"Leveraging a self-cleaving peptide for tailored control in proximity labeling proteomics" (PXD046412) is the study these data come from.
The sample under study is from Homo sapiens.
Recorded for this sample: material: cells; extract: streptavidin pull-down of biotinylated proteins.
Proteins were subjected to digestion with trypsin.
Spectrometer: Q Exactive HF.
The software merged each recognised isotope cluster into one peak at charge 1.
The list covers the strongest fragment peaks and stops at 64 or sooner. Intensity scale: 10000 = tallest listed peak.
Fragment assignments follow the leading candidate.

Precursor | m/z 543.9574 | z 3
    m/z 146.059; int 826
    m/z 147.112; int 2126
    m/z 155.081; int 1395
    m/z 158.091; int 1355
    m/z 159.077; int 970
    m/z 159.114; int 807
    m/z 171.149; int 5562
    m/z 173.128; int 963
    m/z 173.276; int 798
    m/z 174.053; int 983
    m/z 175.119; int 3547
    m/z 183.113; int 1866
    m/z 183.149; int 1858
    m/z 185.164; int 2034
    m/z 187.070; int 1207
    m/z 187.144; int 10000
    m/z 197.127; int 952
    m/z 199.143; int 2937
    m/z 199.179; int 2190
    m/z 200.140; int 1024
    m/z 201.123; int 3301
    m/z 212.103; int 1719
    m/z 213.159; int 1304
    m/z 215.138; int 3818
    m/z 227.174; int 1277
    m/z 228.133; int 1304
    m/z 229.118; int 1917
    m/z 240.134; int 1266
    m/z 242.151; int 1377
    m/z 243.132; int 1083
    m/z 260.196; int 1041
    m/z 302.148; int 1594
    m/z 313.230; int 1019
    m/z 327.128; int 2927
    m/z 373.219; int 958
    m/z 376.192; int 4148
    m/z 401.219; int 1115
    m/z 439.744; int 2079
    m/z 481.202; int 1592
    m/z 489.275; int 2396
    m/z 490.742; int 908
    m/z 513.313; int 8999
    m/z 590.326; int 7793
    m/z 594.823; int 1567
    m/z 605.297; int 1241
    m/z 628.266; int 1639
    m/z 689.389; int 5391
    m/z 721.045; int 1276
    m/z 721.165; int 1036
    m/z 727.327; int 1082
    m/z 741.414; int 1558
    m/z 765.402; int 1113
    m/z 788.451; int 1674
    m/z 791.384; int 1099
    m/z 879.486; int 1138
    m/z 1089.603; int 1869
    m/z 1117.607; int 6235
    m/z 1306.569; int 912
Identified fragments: y1 +R 175.119 | y3 +SN 376.192 | y4 +L 489.275 | y5 +T 590.326 | y6 +V 689.389 | y7 +V 788.451 | y10 +PGF 1089.603 | b2 +TI 215.138 | y1-NH3 158.091 | b2-H2O 197.127 | a2 187.144 | int PGF 302.148 | int PND 327.128 | int PGFV 401.219 | int PNDPG 481.202 | int PNDPGF 628.266
Plausible peptides: {"TIPNDPGFVVTLSNR": "99%"}
Elemental formula: C72H116N20O23 | Monoisotopic mass: 1628.8522 Da | Error: -1.1 ppm | Share of listed intensity explained: 41% | Bond coverage: 8 of 14 | Precursor neutral mass: 1628.850 Da | Stretches of unproven order: T1-I2, P3-D5, P6-F8, S13-N14